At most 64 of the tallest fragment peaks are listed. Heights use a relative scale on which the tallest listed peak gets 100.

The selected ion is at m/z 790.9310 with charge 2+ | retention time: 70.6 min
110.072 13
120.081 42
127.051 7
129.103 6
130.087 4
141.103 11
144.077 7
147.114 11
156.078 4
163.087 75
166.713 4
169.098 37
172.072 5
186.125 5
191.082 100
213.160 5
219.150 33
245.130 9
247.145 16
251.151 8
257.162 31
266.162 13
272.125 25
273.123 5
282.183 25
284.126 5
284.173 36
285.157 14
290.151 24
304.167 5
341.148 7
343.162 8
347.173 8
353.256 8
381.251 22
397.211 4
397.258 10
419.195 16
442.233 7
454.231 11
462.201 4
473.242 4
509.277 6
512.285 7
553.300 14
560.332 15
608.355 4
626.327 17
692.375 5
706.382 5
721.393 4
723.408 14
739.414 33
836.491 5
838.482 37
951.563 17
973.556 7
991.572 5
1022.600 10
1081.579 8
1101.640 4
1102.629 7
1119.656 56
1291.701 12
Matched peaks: 147.114 (y1+) | 284.173 (y2+) | 397.258 (y3+) | 512.285 (y4+) | 626.327 (y5+) | 739.414 (y6+) | 838.482 (y7+) | 951.563 (y8+) | 1022.600 (y9+) | 1119.656 (y10+) | 560.332 (y10++) | 1291.701 (y12+) | 191.082 (b1+) | 290.151 (b2+) | 347.173 (b3+) | 462.201 (b4+) | 129.103 (y1-H2O+) | 130.087 (y1-NH3+) | 266.162 (y2-H2O+) | 1101.640 (y10-H2O+) | 1102.629 (y10-NH3+) | 163.087 (a1+) | 141.103 (int. PA-CO) | 169.098 (int. PA) | 213.160 (int. LV) | 251.151 (int. IH) | 272.125 (int. VGD) | 282.183 (int. PAL) | 284.126 (int. DPA) | 341.148 (int. GDPA) | 343.162 (int. LND) | 381.251 (int. PALV) | 397.211 (int. DPAL) | 442.233 (int. VLND) | 110.072 (imm(H)) | 120.081 (imm(F))
Candidate: [Carbamyl]-FVGDPALVLNDIHK
Probability: 99%
Modifications: carbamylation on the N-terminus | Monoisotopic mass: 1579.8358 Da | Species: Homo sapiens

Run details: The sample was taken from Homo sapiens. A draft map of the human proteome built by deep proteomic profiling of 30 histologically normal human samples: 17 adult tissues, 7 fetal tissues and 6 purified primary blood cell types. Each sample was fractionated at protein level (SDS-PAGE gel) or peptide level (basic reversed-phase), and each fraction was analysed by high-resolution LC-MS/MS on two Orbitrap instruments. Sample details: clinical group: histologically normal; time: adult; material: heart; extract: basic reversed-phase peptide fractionation; method: basic reversed-phase fractionation, LTQ Orbitrap Velos; fraction: 21. Digestion: trypsin. Fragmentation: HCD.